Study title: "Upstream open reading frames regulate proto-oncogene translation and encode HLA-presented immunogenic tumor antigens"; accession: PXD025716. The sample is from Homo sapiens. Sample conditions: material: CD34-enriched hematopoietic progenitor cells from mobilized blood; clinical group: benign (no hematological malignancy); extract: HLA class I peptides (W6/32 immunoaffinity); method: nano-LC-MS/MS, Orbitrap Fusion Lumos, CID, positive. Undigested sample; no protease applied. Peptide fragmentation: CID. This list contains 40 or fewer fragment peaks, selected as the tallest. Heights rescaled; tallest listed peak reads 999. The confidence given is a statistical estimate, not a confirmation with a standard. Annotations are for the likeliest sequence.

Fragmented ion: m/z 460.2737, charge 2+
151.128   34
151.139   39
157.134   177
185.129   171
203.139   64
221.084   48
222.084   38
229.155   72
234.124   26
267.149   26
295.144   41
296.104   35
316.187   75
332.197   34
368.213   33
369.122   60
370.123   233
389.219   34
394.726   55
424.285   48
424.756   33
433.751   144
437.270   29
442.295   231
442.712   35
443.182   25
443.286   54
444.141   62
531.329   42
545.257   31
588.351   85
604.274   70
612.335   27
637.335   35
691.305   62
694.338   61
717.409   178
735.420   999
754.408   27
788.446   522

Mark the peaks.
y2 (203.139), y3 (389.219), y5 (588.351), y6 (735.420), y6 2+ (368.213), y7 2+ (424.756), b2 (185.129), b3 (332.197), b5 (531.329), b6 (717.409), b7 (788.446), b7 2+ (394.726), a2 (157.134)

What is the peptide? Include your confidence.
ALFKAWAL, firm